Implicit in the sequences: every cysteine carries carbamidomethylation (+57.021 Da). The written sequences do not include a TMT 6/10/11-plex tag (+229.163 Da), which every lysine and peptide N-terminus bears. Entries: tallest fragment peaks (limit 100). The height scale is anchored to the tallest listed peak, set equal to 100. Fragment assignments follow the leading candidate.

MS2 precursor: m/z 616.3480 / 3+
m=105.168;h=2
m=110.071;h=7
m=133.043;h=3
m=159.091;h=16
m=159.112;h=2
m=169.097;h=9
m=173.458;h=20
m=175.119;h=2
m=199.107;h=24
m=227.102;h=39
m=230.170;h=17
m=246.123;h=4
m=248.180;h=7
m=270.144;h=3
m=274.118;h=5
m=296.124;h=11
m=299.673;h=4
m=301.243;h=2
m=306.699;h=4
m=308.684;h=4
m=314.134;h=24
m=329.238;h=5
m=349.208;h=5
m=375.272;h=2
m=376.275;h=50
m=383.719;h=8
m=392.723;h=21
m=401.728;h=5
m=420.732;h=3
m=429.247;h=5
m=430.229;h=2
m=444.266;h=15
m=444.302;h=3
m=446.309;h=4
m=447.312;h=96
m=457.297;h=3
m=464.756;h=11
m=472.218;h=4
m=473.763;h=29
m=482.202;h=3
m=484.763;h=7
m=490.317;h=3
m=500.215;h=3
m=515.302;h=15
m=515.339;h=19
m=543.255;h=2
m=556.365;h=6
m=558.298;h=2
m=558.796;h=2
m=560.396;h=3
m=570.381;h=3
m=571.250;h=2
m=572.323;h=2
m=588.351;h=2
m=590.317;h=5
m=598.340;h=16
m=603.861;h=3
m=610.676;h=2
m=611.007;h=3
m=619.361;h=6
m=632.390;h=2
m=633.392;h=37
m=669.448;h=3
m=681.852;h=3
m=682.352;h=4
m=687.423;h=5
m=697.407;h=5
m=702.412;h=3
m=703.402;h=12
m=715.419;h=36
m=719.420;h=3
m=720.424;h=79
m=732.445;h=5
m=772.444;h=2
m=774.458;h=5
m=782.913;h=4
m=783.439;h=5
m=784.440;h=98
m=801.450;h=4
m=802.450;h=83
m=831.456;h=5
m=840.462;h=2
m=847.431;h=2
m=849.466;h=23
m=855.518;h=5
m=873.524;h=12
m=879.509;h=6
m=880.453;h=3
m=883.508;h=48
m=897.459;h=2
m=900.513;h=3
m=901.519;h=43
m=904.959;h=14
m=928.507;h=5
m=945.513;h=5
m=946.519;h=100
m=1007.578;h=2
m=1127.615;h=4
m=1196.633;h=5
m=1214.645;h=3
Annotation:
mz,ion
376.275,y(1) +K
447.312,y(2) +A
633.392,y(3) +W
720.424,y(4) +S
849.466,y(5) +E
946.519,y(6) +P
473.763,y(6)^2+
329.238,b(1) +V
444.266,b(2) +D
515.302,b(3) +A
715.419,b(5) +TV
802.450,b(6) +S
901.519,b(7) +V
1127.615,b(9) +PE
1214.645,b(10) +S
308.684,y(3)-17^2+
702.412,y(4)-18
703.402,y(4)-17
831.456,y(5)-18
928.507,y(6)-18
464.756,y(6)-18^2+
558.298,y(8)-17^2+
598.340,b(4)-18
697.407,b(5)-18
784.440,b(6)-18
883.508,b(7)-18
1196.633,b(10)-18
301.243,a(1)
687.423,a(5)
774.458,a(6)
873.524,a(7)
610.676,precursor-17^3+
199.107,internal PE-28
227.102,internal PE
246.123,internal SW-28
274.118,internal SW
296.124,internal PES-18
314.134,internal PES
500.215,internal PESW
571.250,internal PESWA
159.091,immonium W
230.170,whole tag
558.796,y(8)-17^2+ iso1
611.007,precursor-17^3+ iso1
Leading candidate: VDATVSVPESWAK (prob. 0.99)
PTMs: only the fixed ones
Protein's organism: Homo sapiens
Residues the ladder does not order: T4-V5

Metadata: Sample source (organism): Homo sapiens. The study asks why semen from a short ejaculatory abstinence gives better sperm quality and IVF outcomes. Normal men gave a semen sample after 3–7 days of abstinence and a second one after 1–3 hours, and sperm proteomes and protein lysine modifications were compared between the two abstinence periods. Experimental condition: material: sperm from semen; clinical group: normal. The protease here was trypsin. Fragmentation was carried out by HCD, with Orbitrap Fusion as the instrument.